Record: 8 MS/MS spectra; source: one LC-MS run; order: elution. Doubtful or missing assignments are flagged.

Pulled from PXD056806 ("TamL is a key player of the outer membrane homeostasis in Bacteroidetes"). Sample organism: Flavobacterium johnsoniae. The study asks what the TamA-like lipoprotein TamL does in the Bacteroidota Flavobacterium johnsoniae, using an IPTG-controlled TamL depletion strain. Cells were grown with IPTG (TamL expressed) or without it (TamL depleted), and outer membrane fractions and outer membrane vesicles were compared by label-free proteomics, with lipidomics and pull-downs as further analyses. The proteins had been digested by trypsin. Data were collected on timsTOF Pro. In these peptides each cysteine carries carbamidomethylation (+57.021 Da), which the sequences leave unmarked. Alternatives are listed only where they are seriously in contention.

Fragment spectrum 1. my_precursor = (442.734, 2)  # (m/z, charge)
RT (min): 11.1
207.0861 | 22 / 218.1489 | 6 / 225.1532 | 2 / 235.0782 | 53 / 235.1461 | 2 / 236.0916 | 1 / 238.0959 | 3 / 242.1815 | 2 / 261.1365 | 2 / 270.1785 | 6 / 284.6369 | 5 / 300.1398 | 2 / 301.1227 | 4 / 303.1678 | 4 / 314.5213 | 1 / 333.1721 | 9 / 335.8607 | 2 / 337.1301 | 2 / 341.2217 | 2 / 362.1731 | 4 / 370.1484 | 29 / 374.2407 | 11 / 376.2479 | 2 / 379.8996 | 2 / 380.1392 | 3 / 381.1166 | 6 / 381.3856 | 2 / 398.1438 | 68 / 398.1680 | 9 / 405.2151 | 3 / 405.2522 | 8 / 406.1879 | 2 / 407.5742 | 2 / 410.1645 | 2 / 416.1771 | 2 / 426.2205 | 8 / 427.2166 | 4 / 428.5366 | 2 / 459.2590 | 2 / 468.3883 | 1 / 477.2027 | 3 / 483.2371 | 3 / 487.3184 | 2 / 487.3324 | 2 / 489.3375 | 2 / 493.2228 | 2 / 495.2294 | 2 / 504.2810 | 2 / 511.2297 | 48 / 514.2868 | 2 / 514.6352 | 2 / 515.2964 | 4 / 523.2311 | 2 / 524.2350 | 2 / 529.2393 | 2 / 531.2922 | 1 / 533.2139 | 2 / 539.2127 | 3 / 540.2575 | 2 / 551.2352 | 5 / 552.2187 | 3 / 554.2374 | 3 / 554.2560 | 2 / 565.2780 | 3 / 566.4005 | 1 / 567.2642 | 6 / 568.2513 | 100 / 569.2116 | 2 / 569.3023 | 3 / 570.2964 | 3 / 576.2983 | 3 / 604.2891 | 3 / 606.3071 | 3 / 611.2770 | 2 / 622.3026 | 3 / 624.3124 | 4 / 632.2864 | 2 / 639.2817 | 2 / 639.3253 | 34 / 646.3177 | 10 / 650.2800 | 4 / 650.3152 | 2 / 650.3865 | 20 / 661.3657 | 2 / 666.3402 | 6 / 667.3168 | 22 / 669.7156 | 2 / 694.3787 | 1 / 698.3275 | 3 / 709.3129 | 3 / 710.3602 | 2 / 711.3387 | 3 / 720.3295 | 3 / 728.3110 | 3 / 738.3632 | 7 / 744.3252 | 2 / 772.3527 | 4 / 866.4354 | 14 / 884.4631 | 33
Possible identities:
#1 N[-17.0265]HYIGVAK, 0.65
Labelled peaks: 568.2513 -> b5, 398.1438 -> b3, 235.0782 -> b2, 511.2297 -> b4, 639.3253 -> a6, 884.4631 -> parent, 370.1484 -> a3, 667.3168 -> b6, 207.0861 -> a2, 650.3865 -> y6, 374.2407 -> y4, 738.3632 -> b7, 218.1489 -> y2, 381.1166 -> b3-NH3, 270.1785 -> IGV internal, 380.1392 -> b3-H2O, 483.2371 -> a4, 710.3602 -> a7, 487.3184 -> y5, 493.2228 -> b4-H2O, 540.2575 -> a5

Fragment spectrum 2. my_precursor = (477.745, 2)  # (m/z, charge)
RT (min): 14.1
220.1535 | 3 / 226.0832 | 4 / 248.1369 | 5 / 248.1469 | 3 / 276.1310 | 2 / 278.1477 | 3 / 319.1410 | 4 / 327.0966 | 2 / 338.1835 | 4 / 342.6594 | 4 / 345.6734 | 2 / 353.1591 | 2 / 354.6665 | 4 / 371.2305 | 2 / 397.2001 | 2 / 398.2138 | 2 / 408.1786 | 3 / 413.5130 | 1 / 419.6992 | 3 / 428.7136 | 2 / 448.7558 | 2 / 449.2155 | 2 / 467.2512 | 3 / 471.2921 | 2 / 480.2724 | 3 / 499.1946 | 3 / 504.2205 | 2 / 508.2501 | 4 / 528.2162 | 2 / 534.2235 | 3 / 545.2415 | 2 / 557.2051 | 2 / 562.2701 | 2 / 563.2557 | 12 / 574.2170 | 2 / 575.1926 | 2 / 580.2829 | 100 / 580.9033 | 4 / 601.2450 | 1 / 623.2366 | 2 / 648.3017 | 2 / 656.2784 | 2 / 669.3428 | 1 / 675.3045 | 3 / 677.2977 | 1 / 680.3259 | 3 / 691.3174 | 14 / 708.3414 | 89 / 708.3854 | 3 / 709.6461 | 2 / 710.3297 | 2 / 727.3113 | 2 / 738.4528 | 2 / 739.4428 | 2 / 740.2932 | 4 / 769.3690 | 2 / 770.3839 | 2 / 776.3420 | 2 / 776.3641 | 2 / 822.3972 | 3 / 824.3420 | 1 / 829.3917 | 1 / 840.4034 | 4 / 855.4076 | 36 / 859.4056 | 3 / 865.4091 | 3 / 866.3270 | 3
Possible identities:
#1 VFQNQYR, 0.98
Mods: none
Matched intensity: 65%
Labelled peaks: 580.2829 -> y4, 708.3414 -> y5, 855.4076 -> y6, 691.3174 -> y5-NH3, 563.2557 -> y4-NH3, 338.1835 -> y2, 419.6992 -> y6-NH3(2+), 562.2701 -> y4-H2O, 449.2155 -> y3-NH3

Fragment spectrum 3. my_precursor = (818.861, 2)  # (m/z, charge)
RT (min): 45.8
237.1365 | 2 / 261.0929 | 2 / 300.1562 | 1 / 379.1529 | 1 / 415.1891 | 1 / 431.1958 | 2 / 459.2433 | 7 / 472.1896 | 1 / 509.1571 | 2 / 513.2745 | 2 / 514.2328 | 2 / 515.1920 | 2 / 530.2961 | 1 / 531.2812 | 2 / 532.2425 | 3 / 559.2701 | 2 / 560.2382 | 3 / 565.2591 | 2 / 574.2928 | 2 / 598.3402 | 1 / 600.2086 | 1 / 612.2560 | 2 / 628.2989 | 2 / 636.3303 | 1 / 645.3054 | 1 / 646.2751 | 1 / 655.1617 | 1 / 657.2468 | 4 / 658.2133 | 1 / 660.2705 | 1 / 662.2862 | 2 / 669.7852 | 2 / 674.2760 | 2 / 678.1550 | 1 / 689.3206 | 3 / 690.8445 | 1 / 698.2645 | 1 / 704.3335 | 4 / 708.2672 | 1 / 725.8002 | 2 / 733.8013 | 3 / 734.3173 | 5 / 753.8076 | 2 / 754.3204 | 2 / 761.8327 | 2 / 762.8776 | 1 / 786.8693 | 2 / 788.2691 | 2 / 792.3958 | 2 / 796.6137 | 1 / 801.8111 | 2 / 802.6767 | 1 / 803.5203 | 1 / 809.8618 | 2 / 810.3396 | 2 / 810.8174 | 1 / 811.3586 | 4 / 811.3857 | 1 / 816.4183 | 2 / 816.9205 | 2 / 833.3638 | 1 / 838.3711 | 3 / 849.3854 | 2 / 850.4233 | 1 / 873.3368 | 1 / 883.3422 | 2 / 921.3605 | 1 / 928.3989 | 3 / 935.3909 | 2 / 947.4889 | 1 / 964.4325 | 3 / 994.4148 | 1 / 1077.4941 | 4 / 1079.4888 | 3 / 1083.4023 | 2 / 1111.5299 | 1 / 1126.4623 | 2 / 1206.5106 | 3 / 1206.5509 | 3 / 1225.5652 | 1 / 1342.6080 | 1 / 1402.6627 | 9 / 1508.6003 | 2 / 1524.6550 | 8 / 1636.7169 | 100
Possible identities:
#1 IGQ[+0.9840]MENNFGDAHFR, 0.75
Labelled peaks: 1636.7169 -> parent, 459.2433 -> y3, 657.2468 -> b6-NH3, 1077.4941 -> y9, 560.2382 -> b5, 733.8013 -> y12(2+), 532.2425 -> a5, 1206.5106 -> y10, 809.8618 -> parent-H2O(2+), 849.3854 -> y7, 674.2760 -> b6, 753.8076 -> y13-NH3(2+), 810.3396 -> parent-NH3(2+), 935.3909 -> b8, 431.1958 -> b4, 300.1562 -> b3, 645.3054 -> y5, 660.2705 -> y11-H2O(2+)

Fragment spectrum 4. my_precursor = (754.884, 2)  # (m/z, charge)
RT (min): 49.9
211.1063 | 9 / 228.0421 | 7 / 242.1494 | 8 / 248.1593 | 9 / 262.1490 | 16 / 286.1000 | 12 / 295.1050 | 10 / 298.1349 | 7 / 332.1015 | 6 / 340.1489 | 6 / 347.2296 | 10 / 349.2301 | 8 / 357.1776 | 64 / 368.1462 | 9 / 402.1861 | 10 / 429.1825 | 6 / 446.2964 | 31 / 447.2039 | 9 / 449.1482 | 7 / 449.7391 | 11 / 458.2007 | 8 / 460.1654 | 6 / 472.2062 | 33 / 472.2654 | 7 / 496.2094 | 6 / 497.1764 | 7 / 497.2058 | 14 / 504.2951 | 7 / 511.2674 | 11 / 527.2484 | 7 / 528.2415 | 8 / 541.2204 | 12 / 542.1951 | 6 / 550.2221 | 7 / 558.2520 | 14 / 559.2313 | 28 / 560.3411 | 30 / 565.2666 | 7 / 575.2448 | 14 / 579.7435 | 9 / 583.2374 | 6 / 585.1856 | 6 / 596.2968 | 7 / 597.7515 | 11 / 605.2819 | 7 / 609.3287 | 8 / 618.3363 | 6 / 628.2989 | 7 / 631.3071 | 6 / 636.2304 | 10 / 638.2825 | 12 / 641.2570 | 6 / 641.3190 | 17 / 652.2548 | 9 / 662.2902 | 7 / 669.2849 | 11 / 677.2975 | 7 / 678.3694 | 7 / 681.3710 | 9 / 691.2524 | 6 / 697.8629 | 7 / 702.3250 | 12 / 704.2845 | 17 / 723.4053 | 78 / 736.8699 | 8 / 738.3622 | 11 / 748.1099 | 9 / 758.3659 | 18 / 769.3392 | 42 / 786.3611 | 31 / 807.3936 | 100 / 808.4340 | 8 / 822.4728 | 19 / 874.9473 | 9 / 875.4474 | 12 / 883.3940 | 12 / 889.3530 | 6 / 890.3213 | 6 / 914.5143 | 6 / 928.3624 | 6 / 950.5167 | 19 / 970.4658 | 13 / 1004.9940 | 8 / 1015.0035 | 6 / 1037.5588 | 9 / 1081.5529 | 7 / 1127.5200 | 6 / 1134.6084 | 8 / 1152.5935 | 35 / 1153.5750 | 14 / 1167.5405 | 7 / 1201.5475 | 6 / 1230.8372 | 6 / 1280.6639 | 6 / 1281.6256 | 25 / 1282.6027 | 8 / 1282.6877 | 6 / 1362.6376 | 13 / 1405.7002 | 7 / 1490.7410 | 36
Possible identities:
#1 NLEN[+0.9840]SQVYNVVTK, 0.99
Mods: deamidation on N4
Matched intensity: 43%
Species: Flavobacterium johnsoniae
Labelled peaks: 723.4053 -> y6, 357.1776 -> b3, 769.3392 -> b7-NH3, 1152.5935 -> y10, 472.2062 -> b4, 786.3611 -> b7, 446.2964 -> y4, 560.3411 -> y5, 559.2313 -> b5, 1281.6256 -> y11, 950.5167 -> y8, 822.4728 -> y7, 758.3659 -> a7, 641.3190 -> y11(2+), 1362.6376 -> b12, 541.2204 -> b5-H2O, 669.2849 -> b6-H2O, 347.2296 -> y3, 1037.5588 -> y9, 211.1063 -> b2-NH3, 248.1593 -> y2, 697.8629 -> y12(2+), 460.1654 -> EN[+0.9840]SQ internal, 340.1489 -> b3-NH3

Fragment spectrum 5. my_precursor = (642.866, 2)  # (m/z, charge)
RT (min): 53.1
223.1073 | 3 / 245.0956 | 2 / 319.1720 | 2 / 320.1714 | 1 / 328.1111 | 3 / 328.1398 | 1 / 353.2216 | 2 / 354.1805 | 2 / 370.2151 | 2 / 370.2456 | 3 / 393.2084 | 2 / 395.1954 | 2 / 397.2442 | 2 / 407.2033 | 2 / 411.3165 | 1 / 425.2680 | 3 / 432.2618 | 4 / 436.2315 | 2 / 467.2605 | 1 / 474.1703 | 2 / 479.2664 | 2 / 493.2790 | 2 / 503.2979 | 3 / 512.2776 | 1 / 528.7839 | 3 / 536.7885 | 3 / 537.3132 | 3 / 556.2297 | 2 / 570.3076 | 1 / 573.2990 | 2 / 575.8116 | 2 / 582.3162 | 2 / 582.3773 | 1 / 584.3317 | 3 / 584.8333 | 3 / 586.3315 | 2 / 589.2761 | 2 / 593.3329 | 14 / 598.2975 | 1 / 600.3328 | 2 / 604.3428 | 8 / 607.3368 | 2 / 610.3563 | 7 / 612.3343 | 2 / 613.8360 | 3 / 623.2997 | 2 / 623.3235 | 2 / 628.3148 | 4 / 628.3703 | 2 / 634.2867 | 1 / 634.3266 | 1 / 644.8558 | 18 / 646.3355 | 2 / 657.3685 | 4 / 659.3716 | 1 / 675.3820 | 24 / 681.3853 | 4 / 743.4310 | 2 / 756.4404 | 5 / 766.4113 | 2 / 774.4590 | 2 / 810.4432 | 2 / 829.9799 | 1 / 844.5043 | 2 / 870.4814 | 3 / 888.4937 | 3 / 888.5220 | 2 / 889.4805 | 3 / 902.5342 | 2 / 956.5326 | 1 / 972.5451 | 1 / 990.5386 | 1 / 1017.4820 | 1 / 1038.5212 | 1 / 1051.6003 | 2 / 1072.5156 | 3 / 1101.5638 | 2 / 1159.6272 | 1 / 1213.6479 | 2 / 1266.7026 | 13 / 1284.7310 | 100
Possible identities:
#1 VIT[-18.0106]TNVATALSGR, 0.45
#2 VITT[-18.0106]NVATALSGR, 0.40
Positional isomers that this scan does not fully resolve.
Species: Flavobacterium johnsoniae
Labelled peaks, assuming the first: 1284.7310 -> parent, 675.3820 -> y7, 593.3329 -> y12(2+), 604.3428 -> y6, 610.3563 -> b6, 756.4404 -> y8-H2O, 432.2618 -> y4, 681.3853 -> b7, 657.3685 -> y7-H2O, 888.4937 -> y9, 536.7885 -> y11(2+), 584.8333 -> y12-H2O(2+) M+1, 870.4814 -> y9-H2O, 584.3317 -> y12-H2O(2+), 503.2979 -> y5, 397.2442 -> b4, 493.2790 -> b5-H2O, 436.2315 -> y9-NH3(2+), 586.3315 -> y6-H2O, 319.1720 -> y3, 774.4590 -> y8

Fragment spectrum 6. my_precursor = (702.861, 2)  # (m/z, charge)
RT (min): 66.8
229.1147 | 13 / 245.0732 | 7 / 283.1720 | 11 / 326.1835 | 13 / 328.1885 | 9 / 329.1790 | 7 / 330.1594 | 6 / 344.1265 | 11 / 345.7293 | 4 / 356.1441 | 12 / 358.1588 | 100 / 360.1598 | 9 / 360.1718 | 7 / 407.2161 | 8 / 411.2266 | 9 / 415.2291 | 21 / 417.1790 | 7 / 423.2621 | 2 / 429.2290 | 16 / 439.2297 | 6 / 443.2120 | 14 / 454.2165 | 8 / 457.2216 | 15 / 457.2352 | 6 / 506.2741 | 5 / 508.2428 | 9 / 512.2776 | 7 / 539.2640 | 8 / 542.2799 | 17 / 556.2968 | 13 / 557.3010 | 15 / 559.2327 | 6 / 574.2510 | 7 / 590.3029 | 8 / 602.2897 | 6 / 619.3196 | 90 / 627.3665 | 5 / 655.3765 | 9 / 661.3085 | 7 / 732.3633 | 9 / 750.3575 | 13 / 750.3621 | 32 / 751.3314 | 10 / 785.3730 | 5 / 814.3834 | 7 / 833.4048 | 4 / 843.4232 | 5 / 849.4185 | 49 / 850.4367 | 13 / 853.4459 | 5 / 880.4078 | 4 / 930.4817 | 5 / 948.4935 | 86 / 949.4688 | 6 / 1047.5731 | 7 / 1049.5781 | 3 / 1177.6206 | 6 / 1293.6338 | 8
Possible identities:
#1 LDEVVVMGFAS[-18.0106]QK, 0.85
Mods: dehydration on S11
Matched intensity: 62%
Species: Flavobacterium johnsoniae
Labelled peaks: 358.1588 -> b3, 619.3196 -> y6, 948.4935 -> y9, 849.4185 -> y8, 750.3621 -> y7, 415.2291 -> y4, 443.2120 -> DEVV internal, 326.1835 -> y3-H2O, 229.1147 -> b2, 556.2968 -> b5, 328.1885 -> EVV internal, 655.3765 -> b6, 732.3633 -> y7-H2O, 1047.5731 -> y10, 330.1594 -> a3, 457.2352 -> b4, 602.2897 -> y6-NH3, 843.4232 -> b8, 930.4817 -> y9-H2O, 627.3665 -> a6

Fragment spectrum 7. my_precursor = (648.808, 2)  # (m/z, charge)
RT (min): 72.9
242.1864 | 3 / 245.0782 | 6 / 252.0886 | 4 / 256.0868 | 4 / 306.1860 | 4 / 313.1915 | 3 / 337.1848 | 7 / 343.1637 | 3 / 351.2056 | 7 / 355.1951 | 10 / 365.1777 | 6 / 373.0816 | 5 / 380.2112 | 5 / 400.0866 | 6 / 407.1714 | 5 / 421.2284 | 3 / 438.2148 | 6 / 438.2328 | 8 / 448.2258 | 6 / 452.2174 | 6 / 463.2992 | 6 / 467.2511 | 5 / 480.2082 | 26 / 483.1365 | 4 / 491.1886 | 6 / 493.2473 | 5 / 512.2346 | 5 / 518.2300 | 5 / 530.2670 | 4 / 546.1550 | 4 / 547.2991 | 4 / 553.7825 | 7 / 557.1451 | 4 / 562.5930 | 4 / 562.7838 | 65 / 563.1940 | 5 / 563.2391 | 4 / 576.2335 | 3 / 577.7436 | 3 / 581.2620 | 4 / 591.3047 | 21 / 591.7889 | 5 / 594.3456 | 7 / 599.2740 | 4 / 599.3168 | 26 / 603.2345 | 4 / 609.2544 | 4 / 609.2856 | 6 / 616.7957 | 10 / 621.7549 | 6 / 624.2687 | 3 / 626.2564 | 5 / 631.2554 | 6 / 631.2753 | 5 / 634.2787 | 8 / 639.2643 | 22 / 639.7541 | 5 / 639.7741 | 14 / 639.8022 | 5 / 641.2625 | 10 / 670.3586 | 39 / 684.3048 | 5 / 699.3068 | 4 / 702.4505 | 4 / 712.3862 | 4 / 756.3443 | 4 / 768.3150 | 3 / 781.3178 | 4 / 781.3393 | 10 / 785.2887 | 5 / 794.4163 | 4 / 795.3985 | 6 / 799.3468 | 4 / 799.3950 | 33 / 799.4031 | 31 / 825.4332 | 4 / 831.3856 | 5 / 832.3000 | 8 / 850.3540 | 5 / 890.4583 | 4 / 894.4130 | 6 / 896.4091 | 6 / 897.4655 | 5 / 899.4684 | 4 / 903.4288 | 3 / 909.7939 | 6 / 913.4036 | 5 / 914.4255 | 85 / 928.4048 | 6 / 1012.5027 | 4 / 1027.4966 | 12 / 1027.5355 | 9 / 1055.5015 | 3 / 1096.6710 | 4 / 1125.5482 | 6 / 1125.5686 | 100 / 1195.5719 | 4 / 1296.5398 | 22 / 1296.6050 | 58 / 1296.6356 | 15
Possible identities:
#1 N[+0.9840]GPLDEATFFGK, 0.98
Mods: deamidation on N1
Matched intensity: 42%
Species: Flavobacterium johnsoniae
Labelled peaks: 914.4255 -> y8, 562.7838 -> y10(2+), 1296.6050 -> parent, 670.3586 -> y6, 799.3950 -> y7, 480.2082 -> b5-H2O, 599.3168 -> y5, 591.3047 -> y11(2+), 1027.4966 -> y9, 781.3393 -> b8-H2O, 351.2056 -> y3, 553.7825 -> y10-H2O(2+), 928.4048 -> b9-H2O, 365.1777 -> b4-H2O, 896.4091 -> y8-H2O, 639.8022 -> parent-H2O(2+), 799.3468 -> b8, 609.2544 -> b6-H2O

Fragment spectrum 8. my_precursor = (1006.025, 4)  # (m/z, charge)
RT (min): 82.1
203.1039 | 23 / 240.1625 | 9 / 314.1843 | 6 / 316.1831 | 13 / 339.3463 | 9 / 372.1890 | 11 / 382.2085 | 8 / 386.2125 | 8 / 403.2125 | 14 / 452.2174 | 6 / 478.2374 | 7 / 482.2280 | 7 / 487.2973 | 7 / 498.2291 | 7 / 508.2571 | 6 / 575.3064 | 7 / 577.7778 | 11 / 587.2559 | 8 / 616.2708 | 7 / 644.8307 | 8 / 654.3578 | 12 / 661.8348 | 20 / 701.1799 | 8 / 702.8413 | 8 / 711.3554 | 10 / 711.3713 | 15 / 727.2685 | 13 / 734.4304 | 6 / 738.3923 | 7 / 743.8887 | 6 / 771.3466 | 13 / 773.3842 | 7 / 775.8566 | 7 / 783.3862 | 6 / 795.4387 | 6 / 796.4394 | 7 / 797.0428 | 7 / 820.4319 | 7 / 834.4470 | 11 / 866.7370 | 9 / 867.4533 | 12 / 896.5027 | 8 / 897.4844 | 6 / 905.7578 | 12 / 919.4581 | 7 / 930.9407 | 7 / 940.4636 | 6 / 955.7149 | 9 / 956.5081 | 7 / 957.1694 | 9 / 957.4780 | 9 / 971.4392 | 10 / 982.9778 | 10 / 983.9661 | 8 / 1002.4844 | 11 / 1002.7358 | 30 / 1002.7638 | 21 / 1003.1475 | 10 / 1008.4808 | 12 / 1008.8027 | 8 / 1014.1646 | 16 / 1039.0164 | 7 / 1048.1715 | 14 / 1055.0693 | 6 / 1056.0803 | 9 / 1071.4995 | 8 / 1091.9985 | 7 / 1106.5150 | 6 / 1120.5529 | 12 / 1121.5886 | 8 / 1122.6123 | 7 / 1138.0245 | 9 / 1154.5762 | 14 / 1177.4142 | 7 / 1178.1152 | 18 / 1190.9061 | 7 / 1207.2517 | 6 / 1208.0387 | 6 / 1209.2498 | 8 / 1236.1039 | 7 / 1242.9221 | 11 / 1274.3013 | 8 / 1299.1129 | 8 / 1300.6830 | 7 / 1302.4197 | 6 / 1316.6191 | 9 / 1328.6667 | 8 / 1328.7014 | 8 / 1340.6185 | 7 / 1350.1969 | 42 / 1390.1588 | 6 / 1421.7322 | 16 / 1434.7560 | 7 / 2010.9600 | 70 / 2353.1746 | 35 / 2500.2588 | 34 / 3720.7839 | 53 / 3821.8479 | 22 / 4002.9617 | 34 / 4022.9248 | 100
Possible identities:
#1 DVDKDPLLGSNPAVVFNMPLSSGLLTDKLTTN[+0.9840]YLESR, 0.20
#2 DVDKDPLLGSNPAVVFN[+0.9840]MPLSSGLLTDKLTTNYLESR, 0.05
#3 DVDKDPLLGSNPAVVFNMPLSSGLLTDKLTTNYLESR at M+1, 0.05
Labelled peaks, assuming the first: 1350.1969 -> y24(2+), 661.8348 -> b13(2+), 1421.7322 -> b14, 711.3713 -> b14(2+), 1154.5762 -> b11, 867.4533 -> y23(3+), 834.4470 -> b16(2+), 577.7778 -> b11(2+), 702.8413 -> b14-NH3(2+), 1300.6830 -> y23(2+), 956.5081 -> y26(3+), 783.3862 -> b7, 897.4844 -> y16-H2O(2+), 1055.0693 -> y19(2+)